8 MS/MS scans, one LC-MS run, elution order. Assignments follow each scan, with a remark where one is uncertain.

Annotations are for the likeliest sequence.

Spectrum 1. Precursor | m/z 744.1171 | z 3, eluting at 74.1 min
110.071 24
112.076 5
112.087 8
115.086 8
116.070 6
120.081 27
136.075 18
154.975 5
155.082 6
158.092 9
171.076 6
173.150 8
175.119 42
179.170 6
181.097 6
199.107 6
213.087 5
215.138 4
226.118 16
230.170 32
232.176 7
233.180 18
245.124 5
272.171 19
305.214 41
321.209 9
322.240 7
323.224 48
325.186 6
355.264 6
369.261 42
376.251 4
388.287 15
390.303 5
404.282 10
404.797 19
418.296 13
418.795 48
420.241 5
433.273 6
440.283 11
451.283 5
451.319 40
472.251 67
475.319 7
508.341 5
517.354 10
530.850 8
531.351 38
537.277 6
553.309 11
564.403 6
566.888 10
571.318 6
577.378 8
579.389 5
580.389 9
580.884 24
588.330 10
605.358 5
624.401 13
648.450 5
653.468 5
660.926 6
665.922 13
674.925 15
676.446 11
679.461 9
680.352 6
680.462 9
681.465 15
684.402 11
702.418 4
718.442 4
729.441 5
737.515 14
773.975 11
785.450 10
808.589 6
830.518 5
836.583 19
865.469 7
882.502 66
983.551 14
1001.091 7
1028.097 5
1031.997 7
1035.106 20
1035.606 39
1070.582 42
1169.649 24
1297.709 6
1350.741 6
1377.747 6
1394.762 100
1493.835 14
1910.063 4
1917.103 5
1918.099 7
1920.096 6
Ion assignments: y1 +R at 175.119, y4 +E[-18.0106]VS at 472.251, y5 +V at 571.318, y6 +L at 684.402, y7 +T at 785.450, y8 +P at 882.502, y9 +T at 983.551, y10 +S at 1070.582, y11 +V at 1169.649, y12 +Q at 1297.709, y13 +P at 1394.762, y14 +V at 1493.835, b1 +[+304.2071]-K[+304.2071] at 737.515, b1 2+ at 369.261, b2 +V at 836.583, b2 2+ at 418.795, b4 2+ +PQ at 531.351, b5 2+ +V at 580.884, b6 2+ +S at 624.401, b7 2+ +T at 674.925, b9 2+ +PT at 773.975, b10 2+ +L at 830.518, y1-NH3 at 158.092, y2-NH3 at 245.124, y5-H2O at 553.309, y8-NH3 at 865.469, y13-NH3 at 1377.747, b7-H2O 2+ at 665.922, a2 at 808.589, internal TP-H2O at 181.097, internal TP at 199.107, internal TL at 215.138, internal PQ at 226.118, internal VPQ at 325.186, imm. R-NH3 at 112.087, whole tag at 305.214
Top hit: [+304.2071]-K[+304.2071]VPQVSTPTLVE[-18.0106]VSR (0.75) / [+304.2071]-K[+304.2071]VPQVSTPTLVEVS[-18.0106]R (0.10)
The fragments leave the site open.

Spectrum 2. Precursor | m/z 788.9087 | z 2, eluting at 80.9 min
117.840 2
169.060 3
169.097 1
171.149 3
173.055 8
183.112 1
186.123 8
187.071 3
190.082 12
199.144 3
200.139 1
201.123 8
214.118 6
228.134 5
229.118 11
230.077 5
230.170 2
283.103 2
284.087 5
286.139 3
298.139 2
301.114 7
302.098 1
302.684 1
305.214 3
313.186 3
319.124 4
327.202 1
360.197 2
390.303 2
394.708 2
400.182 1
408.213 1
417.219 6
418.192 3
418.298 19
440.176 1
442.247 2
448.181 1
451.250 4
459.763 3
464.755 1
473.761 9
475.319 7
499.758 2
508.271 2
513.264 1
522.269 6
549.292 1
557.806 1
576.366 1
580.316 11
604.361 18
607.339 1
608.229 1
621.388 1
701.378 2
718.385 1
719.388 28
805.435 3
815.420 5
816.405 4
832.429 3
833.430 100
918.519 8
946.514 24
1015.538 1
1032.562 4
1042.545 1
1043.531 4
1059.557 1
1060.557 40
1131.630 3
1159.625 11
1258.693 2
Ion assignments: y2 +GN at 190.082, y3 +E at 319.124, y4 +V at 418.192, b1 +[+304.2071]-L at 418.298, b2 +G at 475.319, b3 +E at 604.361, b4 +D at 719.388, b5 +N at 833.430, b6 +I at 946.514, b7 +N at 1060.557, b8 +V at 1159.625, b9 +V at 1258.693, y2-NH3 at 173.055, y3-H2O at 301.114, y3-NH3 at 302.098, y4-H2O at 400.182, b4-H2O at 701.378, b5-H2O at 815.420, b5-NH3 at 816.405, b7-H2O at 1042.545, b7-NH3 at 1043.531, a1 at 390.303, a3 at 576.366, a5 at 805.435, a6 at 918.519, a7 at 1032.562, a8 at 1131.630, internal GE-H2O at 169.060, internal VV-CO at 171.149, internal NV-CO at 186.123, internal GE at 187.071, internal VV at 199.144, internal NI-CO at 200.139, internal VE-CO at 201.123, internal NV at 214.118, internal NI at 228.134, internal VE at 229.118, internal DN at 230.077, internal VEG at 286.139, internal NVV at 313.186, internal INV at 327.202, whole tag at 305.214
Top hit: [+304.2071]-LGEDNINVVEGN (0.99)
Mods: a TMTpro tag on the N-terminus
Cleavages seen: 10 of 11
Protein's organism: Bos taurus

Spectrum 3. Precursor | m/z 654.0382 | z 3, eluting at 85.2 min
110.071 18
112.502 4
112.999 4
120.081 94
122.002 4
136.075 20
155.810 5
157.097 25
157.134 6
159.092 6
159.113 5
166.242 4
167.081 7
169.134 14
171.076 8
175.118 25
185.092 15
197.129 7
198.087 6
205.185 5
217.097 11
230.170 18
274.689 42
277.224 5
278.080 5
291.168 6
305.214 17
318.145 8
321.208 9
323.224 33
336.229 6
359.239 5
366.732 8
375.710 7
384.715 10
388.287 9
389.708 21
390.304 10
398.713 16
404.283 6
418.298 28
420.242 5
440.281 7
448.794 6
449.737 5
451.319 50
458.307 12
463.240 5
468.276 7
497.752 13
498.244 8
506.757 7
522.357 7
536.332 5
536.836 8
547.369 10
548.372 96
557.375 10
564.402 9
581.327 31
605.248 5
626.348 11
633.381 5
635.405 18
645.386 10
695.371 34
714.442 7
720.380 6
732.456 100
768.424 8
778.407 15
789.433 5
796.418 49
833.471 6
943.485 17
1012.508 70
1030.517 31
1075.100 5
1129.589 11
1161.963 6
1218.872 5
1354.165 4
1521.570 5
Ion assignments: y1 +K[+304.2071] at 451.319, y2 +P at 548.372, y2 2+ at 274.689, y3 +S at 635.405, y4 +P at 732.456, y4 2+ at 366.732, b1 +[+304.2071]-I at 418.298, b2 +M[+31.9898] at 581.327, b3 +N at 695.371, b4 +T at 796.418, b5 +F at 943.485, b6 +S at 1030.517, b7 +V at 1129.589, y4-H2O at 714.442, b4-H2O at 778.407, b6-H2O at 1012.508, a1 at 390.304, a4 at 768.424, internal PS-CO at 157.097, internal PS-H2O at 167.081, internal VP-CO at 169.134, internal PS at 185.092, internal VP at 197.129, internal M[+31.9898]N at 278.080, imm. F at 120.081, whole tag at 305.214
Top hit: [+304.2071]-IM[+31.9898]NTFSVVPSPK[+304.2071] (0.90)
Mods: a TMTpro tag on the N-terminus, dioxidation on M2 and a TMTpro tag on K12
Cleavages seen: 11 of 11

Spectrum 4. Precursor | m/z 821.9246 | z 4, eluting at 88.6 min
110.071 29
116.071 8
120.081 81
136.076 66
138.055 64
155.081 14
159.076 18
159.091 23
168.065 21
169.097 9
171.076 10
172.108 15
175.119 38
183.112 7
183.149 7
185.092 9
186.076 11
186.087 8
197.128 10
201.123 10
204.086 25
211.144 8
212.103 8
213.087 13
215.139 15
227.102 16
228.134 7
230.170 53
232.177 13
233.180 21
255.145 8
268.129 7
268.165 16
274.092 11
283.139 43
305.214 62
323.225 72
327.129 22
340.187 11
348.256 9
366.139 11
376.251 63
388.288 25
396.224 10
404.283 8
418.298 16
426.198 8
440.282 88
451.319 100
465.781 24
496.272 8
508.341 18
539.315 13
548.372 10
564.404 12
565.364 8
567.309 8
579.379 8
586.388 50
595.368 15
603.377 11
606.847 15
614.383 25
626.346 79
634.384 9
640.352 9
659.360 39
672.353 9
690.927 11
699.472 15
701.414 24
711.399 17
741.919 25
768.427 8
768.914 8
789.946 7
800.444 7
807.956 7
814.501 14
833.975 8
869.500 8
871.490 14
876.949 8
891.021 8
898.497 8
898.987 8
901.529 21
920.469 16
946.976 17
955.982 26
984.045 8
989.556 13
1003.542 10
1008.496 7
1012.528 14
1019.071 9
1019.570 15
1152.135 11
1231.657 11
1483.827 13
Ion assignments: y1 +K[+304.2071] at 451.319, y2 +Y at 614.383, y3 +S at 701.414, y4 +L at 814.501, b2 +[+304.2071]-SF at 539.315, b3 +S at 626.346, b7 2+ at 711.399, b8 2+ +D at 768.914, b10 2+ +TD at 876.949, b11 2+ +S at 920.469, b12 2+ +A at 955.982, b13 2+ +I at 1012.528, b12-H2O 2+ at 946.976, imm. F at 120.081, imm. Y at 136.076, whole tag at 305.214
Top hit: [+304.2071]-SFSTFDK[+304.2071]DTDSAITN[+0.9840]C[+57.0215]ALSYK[+304.2071] (0.90)
Mods: a TMTpro tag on the N-terminus, a TMTpro tag on K7, deamidation on N15, carbamidomethylation on C16 and a TMTpro tag on K21
Cleavages seen: 12 of 20
Protein's organism: Homo sapiens

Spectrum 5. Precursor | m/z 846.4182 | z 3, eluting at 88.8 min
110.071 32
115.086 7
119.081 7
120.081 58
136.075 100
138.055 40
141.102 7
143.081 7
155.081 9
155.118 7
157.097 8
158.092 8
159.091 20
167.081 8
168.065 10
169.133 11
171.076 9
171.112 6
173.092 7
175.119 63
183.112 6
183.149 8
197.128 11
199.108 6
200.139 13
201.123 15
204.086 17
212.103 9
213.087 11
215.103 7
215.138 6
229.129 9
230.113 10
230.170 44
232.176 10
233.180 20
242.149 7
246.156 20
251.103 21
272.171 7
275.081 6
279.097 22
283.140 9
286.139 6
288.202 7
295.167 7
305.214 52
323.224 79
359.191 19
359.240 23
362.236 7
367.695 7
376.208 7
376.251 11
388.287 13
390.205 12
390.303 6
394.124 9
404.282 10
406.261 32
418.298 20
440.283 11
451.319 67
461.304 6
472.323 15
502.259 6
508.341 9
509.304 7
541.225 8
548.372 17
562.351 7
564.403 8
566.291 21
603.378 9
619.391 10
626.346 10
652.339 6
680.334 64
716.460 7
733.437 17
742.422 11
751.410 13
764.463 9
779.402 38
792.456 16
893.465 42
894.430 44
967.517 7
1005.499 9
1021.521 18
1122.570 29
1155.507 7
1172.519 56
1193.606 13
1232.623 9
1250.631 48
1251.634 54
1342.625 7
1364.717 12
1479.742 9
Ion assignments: y1 +R at 175.119, y2 +A at 246.156, y3 +L at 359.240, y4 +I at 472.323, y5 +F at 619.391, y6 +N at 733.437, y7 +C[+57.0215] at 893.465, y8 +Q at 1021.521, y9 +T at 1122.570, y10 +A at 1193.606, y11 +G at 1250.631, b1 +[+304.2071]-T at 406.261, b2 +C[+57.0215] at 566.291, b3 +N at 680.334, b4 +V at 779.402, b5 +D at 894.430, b7 +YD at 1172.519, b9 +IG at 1342.625, y1-NH3 at 158.092, y2-NH3 at 229.129, y11-H2O at 1232.623, a3 at 652.339, a4 at 751.410, internal AT-H2O at 155.081, internal IG at 171.112, internal AT at 173.092, internal TQ-H2O at 212.103, internal VD at 215.103, internal TQ at 230.113, internal IGA at 242.149, internal DY-CO at 251.103, internal C[+57.0215]N at 275.081, internal DY at 279.097, internal DIG at 286.139, internal DYD at 394.124, imm. F at 120.081, imm. Y at 136.075, whole tag at 305.214, y11 isotope at 1251.634
Top hit: [+304.2071]-TC[+57.0215]NVDYDIGATQC[+57.0215]NFILAR as its M+2 isotope (0.99)
Mods: a TMTpro tag on the N-terminus, carbamidomethylation on C2 and carbamidomethylation on C13
Cleavages seen: 17 of 18
Protein's organism: Homo sapiens

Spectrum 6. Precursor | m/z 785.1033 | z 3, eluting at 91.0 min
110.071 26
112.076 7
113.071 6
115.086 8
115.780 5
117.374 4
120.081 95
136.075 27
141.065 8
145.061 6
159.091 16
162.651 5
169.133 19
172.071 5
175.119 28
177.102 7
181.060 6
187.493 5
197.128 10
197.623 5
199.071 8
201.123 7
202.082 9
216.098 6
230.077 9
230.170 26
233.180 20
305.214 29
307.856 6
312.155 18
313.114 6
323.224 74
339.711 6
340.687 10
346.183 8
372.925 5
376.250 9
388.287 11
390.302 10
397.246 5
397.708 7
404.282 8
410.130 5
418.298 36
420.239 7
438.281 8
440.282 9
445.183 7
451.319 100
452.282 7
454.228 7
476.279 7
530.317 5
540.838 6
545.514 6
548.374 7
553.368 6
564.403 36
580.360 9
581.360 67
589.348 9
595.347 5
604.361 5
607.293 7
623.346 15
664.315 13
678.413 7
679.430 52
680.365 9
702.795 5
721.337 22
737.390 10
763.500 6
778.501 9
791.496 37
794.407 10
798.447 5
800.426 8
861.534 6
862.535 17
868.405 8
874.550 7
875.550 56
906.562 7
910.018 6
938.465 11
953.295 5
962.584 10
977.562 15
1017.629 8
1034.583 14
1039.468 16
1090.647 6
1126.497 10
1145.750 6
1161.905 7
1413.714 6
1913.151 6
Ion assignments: y1 +K[+304.2071] at 451.319, y2 +I at 564.403, y3 +D at 679.430, y4 +V at 778.501, y5 +P at 875.550, y5 2+ at 438.281, y6 +S at 962.584, y7 +Q at 1090.647, b1 +[+304.2071]-L at 418.298, b2 +Y at 581.360, b3 +P at 678.413, b4 +I at 791.496, b5 +A at 862.535, b6 +N[+0.9840] at 977.562, b7 +G at 1034.583, a1 at 390.302, a2 at 553.368, a4 at 763.500, internal PVD at 312.155, internal PIAN[+0.9840]G at 454.228, imm. Y at 136.075, whole tag at 305.214
Top hit: [+304.2071]-LYPIAN[+0.9840]GNNQSPVDIK[+304.2071] as its M+1 isotope (0.60) / [+304.2071]-LYPIAN[+0.9840]GNN[+0.9840]QSPVDIK[+304.2071] (0.20) / [+304.2071]-LYPIAN[+0.9840]GN[+0.9840]NQSPVDIK[+304.2071] (0.10)
Protein's organism: Homo sapiens

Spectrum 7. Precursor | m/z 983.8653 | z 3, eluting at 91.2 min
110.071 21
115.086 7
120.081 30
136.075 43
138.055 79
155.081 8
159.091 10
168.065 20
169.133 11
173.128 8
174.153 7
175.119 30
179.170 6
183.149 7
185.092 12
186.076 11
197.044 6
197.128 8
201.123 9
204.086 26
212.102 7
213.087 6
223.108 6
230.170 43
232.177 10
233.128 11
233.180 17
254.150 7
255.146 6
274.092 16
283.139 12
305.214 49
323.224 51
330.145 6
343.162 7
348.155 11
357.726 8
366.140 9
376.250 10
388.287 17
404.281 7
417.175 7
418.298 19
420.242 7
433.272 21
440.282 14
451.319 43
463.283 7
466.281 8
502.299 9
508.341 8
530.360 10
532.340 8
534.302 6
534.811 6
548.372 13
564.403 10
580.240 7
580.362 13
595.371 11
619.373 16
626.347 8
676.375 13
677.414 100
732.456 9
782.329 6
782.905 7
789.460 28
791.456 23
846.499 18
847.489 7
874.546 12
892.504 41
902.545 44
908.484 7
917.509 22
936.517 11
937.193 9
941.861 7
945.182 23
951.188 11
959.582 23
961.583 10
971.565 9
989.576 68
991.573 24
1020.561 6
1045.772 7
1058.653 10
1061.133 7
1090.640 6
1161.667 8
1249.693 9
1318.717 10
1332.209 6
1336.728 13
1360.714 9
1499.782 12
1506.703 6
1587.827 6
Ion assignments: y2 +K[+304.2071]E at 580.362, y3 +P at 677.414, y4 +N at 791.456, y5 +T at 892.504, y6 +V at 991.573, y7 +V at 1090.640, b4 at 534.302, b6 +AA at 676.375, b7 +L at 789.460, b8 +L at 902.545, b9 +S at 989.576, b11 +PY at 1249.693, b12 +S at 1336.728, b13 +Y at 1499.782, b9-H2O at 971.565, b10-H2O 2+ at 534.811, b12-H2O at 1318.717, a8 at 874.546, a9 at 961.583, internal SPY-H2O at 330.145, internal SPY at 348.155, imm. Y at 136.075, whole tag at 305.214
Top hit: RYTIAALLSPYSYSTTAVVTNPK[+304.2071]E (0.99)
Mods: a TMTpro tag on K23
Cleavages seen: 14 of 23
Protein's organism: Homo sapiens

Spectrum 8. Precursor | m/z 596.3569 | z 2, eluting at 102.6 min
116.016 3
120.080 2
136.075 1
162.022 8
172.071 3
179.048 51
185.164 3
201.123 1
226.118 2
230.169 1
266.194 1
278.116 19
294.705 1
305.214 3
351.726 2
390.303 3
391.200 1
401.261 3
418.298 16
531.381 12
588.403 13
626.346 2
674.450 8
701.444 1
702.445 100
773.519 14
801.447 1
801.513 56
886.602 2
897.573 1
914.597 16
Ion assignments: y1 +C[+57.0215] at 179.048, y2 +V at 278.116, y3 +L at 391.200, b1 +[+304.2071]-L at 418.298, b2 +L at 531.381, b3 +G at 588.403, b4 +N at 702.445, b5 +V at 801.513, b6 +L at 914.597, b6-NH3 at 897.573, a1 at 390.303, a4 at 674.450, a5 at 773.519, a6 at 886.602, internal GN at 172.071, whole tag at 305.214
Top hit: [+304.2071]-LLGNVLVC[+57.0215] (0.99)
Mods: a TMTpro tag on the N-terminus and carbamidomethylation on C8
Cleavages seen: 7 of 7

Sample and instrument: Source species: Homo sapiens. Digested with trypsin. Fragment spectra were generated by HCD and measured on Orbitrap Exploris 480.